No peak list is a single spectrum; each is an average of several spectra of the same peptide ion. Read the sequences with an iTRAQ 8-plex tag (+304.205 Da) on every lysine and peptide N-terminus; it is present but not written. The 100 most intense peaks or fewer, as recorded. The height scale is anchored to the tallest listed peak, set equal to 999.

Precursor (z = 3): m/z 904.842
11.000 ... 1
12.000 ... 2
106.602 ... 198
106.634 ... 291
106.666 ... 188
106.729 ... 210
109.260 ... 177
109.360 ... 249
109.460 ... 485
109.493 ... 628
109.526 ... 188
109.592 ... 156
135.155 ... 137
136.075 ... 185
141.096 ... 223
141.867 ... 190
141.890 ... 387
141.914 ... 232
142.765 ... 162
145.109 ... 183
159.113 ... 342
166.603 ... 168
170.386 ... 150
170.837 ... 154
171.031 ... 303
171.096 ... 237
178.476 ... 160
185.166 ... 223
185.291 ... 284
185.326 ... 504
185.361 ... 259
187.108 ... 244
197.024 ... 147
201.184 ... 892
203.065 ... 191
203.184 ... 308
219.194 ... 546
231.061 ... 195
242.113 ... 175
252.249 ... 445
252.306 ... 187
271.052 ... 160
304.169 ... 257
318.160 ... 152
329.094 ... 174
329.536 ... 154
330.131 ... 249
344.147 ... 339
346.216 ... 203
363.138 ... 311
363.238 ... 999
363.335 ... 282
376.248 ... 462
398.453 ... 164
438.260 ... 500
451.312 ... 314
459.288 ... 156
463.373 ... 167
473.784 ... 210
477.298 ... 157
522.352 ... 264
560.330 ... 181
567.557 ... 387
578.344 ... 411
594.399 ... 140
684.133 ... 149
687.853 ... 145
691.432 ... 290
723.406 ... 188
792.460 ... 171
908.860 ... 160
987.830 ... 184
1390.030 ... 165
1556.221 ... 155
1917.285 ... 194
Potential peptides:
1. ATTLTTASVDDAAVIDDLIAK [90%]
Molecular formula: C104[13C]14H202N28[15N]2O41
Theoretical neutral mass: 2711.5054 Da
Share of listed intensity explained: 13%
Bond coverage: 7 of 20
Protein match: Ubiquitin-activating enzyme E1 1 (UBA1, P93028)
Location: 841-861
Peak identities:
b1 376.248
b3 578.344
y1 451.312
b4 691.432
y2 522.352
b3-H2O 560.330
b5 792.460
b2 477.298
b2-H2O 459.288

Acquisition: The sample material stems from Arabidopsis thaliana. Fragment ions were generated by HCD.